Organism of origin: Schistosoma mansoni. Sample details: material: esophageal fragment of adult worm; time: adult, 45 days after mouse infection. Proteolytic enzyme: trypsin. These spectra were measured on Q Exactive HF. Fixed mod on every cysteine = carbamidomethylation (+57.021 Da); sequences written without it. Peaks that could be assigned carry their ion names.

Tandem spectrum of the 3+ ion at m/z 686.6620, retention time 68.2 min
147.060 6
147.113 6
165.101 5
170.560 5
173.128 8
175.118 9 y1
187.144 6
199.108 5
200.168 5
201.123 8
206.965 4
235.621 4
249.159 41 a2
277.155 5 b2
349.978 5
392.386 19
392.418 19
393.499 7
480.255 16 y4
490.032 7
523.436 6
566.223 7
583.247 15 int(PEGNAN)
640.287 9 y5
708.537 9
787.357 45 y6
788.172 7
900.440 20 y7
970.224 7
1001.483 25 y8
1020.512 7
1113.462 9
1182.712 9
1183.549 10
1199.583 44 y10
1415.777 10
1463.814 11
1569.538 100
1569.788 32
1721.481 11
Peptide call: YIPEGNANPTTLFCFASR
P(correct): 90%
Other contenders: none
Modified residues: only the fixed ones
Formula: C92H136N24O28S
Precursor error: -1.7 ppm
Explained intensity: 39%
Backbone bonds with an ion: 8 of 17
From protein: Clathrin heavy chain (A0A3Q0KQD5)
Location: 205-222
Taxon: Schistosoma mansoni
Precursor neutral mass: 2056.964 Da
Residues whose order the peaks leave open: Y1-I2, P3-N8, P9-T10, F15-S17